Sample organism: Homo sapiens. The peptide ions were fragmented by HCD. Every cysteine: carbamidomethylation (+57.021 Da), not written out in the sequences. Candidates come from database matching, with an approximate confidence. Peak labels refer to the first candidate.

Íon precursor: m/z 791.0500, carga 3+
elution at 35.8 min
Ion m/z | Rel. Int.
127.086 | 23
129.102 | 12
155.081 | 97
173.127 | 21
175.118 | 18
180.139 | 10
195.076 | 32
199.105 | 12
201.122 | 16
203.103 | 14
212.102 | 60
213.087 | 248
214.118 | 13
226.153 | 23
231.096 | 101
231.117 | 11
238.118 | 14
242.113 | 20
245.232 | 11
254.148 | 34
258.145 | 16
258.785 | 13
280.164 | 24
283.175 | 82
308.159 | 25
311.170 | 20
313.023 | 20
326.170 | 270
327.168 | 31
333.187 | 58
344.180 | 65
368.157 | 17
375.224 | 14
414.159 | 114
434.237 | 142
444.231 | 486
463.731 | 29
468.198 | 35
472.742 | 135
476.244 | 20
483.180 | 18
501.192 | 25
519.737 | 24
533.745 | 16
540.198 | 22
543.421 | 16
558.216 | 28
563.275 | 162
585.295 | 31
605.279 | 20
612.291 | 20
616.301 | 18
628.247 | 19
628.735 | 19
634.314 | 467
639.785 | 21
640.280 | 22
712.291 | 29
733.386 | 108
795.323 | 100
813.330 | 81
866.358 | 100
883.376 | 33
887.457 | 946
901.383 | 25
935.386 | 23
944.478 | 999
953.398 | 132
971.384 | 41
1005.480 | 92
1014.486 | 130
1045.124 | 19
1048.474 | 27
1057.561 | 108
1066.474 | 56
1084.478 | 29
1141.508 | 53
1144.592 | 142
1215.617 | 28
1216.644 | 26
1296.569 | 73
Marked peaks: 175.118 (y1 +R); 333.187 (y3 +GT); 434.237 (y4 +T); 563.275 (y5 +E); 634.314 (y6 +A); 733.386 (y7 +V); 887.457 (y9 +PG); 444.231 (y9(2+)); 944.478 (y10 +G); 472.742 (y10(2+)); 1057.561 (y11 +L); 1144.592 (y12 +S); 1215.617 (y13 +A); 1014.486 (y23(2+)); 231.096 (b2 +ET); 344.180 (b3 +L); 585.295 (b6 +PGS); 901.383 (b10); 616.301 (y6-H2O); 463.731 (y10-H2O(2+)); 1005.480 (y23-H2O(2+)); 213.087 (b2-H2O); 326.170 (b3-H2O); 883.376 (b10-H2O); 1296.569 (b15-H2O); 203.103 (a2); 127.086 (int PG-CO); 155.081 (int PG); 173.127 (int SL-CO); 201.122 (int SL); 212.102 (int GPG); 242.113 (int PGS); 254.148 (int PGV); 258.145 (int SLG); 311.170 (int GPGV); 327.168 (int PGTA); 414.159 (int PGSGD); 501.192 (int PGSGDS)
Candidate peptides:
1. ETLPGSGDSGPGTASLGPGVAETGTR	confident
Formula: C97H159N29O40
Theoretical neutral mass: 2370.1299 Da
Precursor mass error: -0.7 ppm
Share of listed intensity explained: 80%
Bonds covered: 15 of 25
Organism: Homo sapiens
Observed mass: 2370.128 Da
Residues whose order the peaks leave open: E1-T2, P4-S6, G7-G10, P11-T13, P18-G19, G24-T25